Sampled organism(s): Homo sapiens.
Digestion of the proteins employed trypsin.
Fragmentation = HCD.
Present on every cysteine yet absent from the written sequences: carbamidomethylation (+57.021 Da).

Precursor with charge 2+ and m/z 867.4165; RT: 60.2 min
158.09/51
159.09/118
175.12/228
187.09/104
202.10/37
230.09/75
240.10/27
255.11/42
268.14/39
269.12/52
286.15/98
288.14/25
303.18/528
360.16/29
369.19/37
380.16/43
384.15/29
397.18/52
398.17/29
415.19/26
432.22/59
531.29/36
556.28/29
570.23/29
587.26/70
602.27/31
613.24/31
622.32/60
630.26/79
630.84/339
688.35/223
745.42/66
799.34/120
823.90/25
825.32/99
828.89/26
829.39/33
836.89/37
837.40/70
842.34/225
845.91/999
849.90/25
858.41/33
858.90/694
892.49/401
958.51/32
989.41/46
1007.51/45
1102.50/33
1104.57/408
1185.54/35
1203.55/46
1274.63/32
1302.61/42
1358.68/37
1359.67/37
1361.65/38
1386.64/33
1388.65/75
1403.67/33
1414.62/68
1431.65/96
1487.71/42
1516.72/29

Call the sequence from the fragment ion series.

The precursor at m/z 867.4165 with charge 2+ has a neutral mass of 1732.818 Da.

y series | from C-terminus | start H2O + H+ (19.018):
y1 175.12: +156.10 = R
y2 303.18: +128.06 = Q
y3 432.22: +129.04 = E
y4 531.29: +99.07 = V
y6 745.42: +214.13 = maybe L/I + T; order not shown
y7 892.49: +147.07 = F
y8 1007.51: +115.02 = D
y9 1104.57: +97.06 = P
Last y ion to MH+: 629.26 = unidentified residues

b-ion ladder, read starting at the N-terminus, from a single proton (1.007):
b 230.09: +229.08 = maybe D + N; order not shown
b 630.26: +400.17 = unidentified residues
b 842.34: +212.08 = maybe D + P; order not shown
b 989.41: +147.07 = F
b 1102.50: +113.09 = L/I
b 1203.55: +101.05 = T
b 1302.61: +99.06 = V
b 1431.65: +129.04 = E
Remainder from the last b ion to MH+ minus water: 284.17 = maybe Q + R; order not shown

These steps get as far as [229.08 Da][400.17 Da]PDFLTVEQR, leaving the gaps open. L = Leu or Ile.

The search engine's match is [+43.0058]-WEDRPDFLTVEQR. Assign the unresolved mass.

[+43.0058]-W accounts for the 229.08 gap (calc. 229.085).
EDR accounts for the 400.17 gap (calc. 400.171).
The whole peptide comes to 1732.817 Da, against 1732.818 measured.

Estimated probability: 0.99
Matched peaks: [(175.12, "y1+"), (303.18, "y2+"), (432.22, "y3+"), (531.29, "y4+"), (745.42, "y6+"), (892.49, "y7+"), (1007.51, "y8+"), (1104.57, "y9+"), (630.84, "y10++"), (688.35, "y11++"), (230.09, "b1+"), (630.26, "b4+"), (842.34, "b6+"), (989.41, "b7+"), (1102.50, "b8+"), (1203.55, "b9+"), (602.27, "b9++"), (1302.61, "b10+"), (1431.65, "b11+"), (158.09, "y1-NH3+"), (286.15, "y2-NH3+"), (415.19, "y3-NH3+"), (622.32, "y10-NH3++"), (1487.71, "y12-NH3+"), (613.24, "b4-NH3+"), (825.32, "b6-NH3+"), (1185.54, "b9-H2O+"), (1414.62, "b11-NH3+"), (202.10, "a1+"), (858.41, "precursor-H2O++"), (858.90, "precursor-NH3++"), (360.16, "int. PDF"), (369.19, "int. DRP"), (159.09, "imm W")]